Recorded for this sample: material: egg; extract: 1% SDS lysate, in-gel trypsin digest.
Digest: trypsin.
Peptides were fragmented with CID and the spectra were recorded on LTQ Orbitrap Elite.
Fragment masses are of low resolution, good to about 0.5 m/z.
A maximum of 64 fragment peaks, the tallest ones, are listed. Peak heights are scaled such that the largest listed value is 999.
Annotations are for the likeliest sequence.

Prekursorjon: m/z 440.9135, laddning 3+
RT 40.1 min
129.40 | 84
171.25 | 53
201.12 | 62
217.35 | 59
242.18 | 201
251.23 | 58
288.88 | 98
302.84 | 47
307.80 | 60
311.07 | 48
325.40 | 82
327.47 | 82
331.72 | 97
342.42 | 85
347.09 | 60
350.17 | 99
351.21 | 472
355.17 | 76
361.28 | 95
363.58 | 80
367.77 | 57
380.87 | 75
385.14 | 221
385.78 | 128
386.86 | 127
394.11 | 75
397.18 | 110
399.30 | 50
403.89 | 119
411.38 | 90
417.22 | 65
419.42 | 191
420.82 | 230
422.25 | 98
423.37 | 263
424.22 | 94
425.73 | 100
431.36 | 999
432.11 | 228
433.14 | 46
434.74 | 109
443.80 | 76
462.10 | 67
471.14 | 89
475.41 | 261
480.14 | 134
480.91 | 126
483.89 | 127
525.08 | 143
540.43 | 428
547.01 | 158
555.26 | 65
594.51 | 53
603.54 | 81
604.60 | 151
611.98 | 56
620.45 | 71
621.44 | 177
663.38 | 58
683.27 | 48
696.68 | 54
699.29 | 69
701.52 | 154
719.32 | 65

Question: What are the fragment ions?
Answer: y3 +ADR at 361.28; y4 +N at 475.41; y6 +PE at 701.52; y6++ at 351.21; y9++ +PPA at 483.89; y10++ +L at 540.43; b2 +LK at 242.18; b6 at 620.45; b6++ at 311.07; a3 at 327.47; y11++ or y5 at 604.60

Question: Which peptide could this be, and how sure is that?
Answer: {"LKLPPAPENADR": "confident"}

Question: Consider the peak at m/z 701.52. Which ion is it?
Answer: The m/z 701.52 peak is y6, meaning the last 6 residues (PENADR), charge 1+.